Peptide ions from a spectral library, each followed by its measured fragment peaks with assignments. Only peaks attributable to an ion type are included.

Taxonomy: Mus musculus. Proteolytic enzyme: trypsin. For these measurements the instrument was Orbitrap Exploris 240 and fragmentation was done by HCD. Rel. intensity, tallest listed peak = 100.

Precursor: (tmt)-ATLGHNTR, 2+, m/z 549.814
110.071 79 H immonium
112.087 13 R-NH3 immonium
158.092 15 y1-NH3
167.093 8 internal GH-CO
175.119 71 y1
195.088 11 internal GH
216.098 7 internal NT
230.170 76 whole tag
252.109 11 internal HN
259.140 10 y2-NH3
273.212 23 a1
276.166 14 y2
301.207 30 b1
309.130 6 internal GHN
355.213 32 b5(2+)
373.182 16 y3-NH3
374.260 6 a2
390.210 11 y3
402.255 28 b2
409.219 7 internal TLGH
412.234 31 b6(2+)
453.752 12 b7-H2O(2+)
462.759 13 b7(2+)
510.241 9 y4-NH3
515.339 26 b3
527.267 7 y4
540.806 15 p-H2O(2+)
541.303 29 p-NH3(2+)
567.263 9 y5-NH3
572.360 100 b4
584.290 23 y5
681.423 25 a5
697.374 22 y6
709.418 32 b5
781.397 6 y7-NH3
795.469 6 a6
798.420 37 y7
823.461 18 b6
Chance of being right: 99%

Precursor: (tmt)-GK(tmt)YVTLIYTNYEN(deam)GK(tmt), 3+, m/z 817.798
136.076 20 Y immonium
216.098 5 internal TN
230.170 35 whole tag
265.118 4 internal YT
376.275 15 y1
404.259 6 b3(2+)
433.297 79 y2
453.794 18 b4(2+)
495.313 4 b5-H2O(2+)
504.318 63 b5(2+)
548.324 43 y3
551.854 8 b6-H2O(2+)
560.860 100 b6(2+)
617.402 62 b7(2+)
644.449 4 b2
659.356 7 y4-H2O
677.367 29 y4
698.933 20 b8(2+)
740.451 10 b9-H2O(2+)
740.953 11 b9-H2O(2+) 13C
749.457 10 b9(2+)
806.477 6 b10(2+)
807.514 4 b3
840.430 16 y5
906.581 8 b4
937.446 3 y6-NH3
954.472 13 y6
1007.628 13 b5
1055.520 13 y7
1092.718 4 a6
1120.712 16 b6
1218.584 11 y8
1233.799 12 b7
1331.665 4 y9
1396.859 4 b8
Chance of being right: 99%

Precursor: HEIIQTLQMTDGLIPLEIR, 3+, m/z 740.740
110.071 20 H immonium
158.092 5 y1-NH3
175.119 16 y1
183.149 8 internal IP-CO
187.144 4 internal TL-CO
211.144 8 internal IP
215.139 6 internal TL
217.082 3 internal TD
233.095 3 internal MT
239.114 5 a2
242.150 7 internal IQ
243.134 3 internal EI
249.098 3 b2-H2O
267.109 25 b2
271.177 3 y2-NH3
274.103 9 internal TDG
286.139 2 internal DGL
288.203 29 y2
311.171 5 b5(2+)
314.195 9 y5(2+)
325.187 2 internal IQT-H2O
340.187 15 internal PLE
343.197 4 internal IQT
352.690 10 b6-H2O(2+)
361.695 5 b6(2+)
362.181 11 b3-H2O
380.193 28 b3
387.186 3 internal TDGL
405.144 4 internal MTDG
409.232 5 b7-H2O(2+)
417.245 6 y3
453.270 6 internal IPLE
465.281 4 a4
493.276 22 b4
530.330 6 y4
593.340 3 a5
610.355 12 y5-NH3
621.335 20 b5
627.382 100 y5
704.372 31 b6-H2O
722.382 27 b6
807.472 3 a7
817.456 9 b7-H2O
835.467 15 b7
853.551 7 y7
910.571 37 y8
963.525 16 b8
1025.598 19 y9
1094.564 4 b9
1126.646 17 y10
1239.680 2 y11-H2O
1257.685 11 y11
1385.743 3 y12
Chance of being right: 99%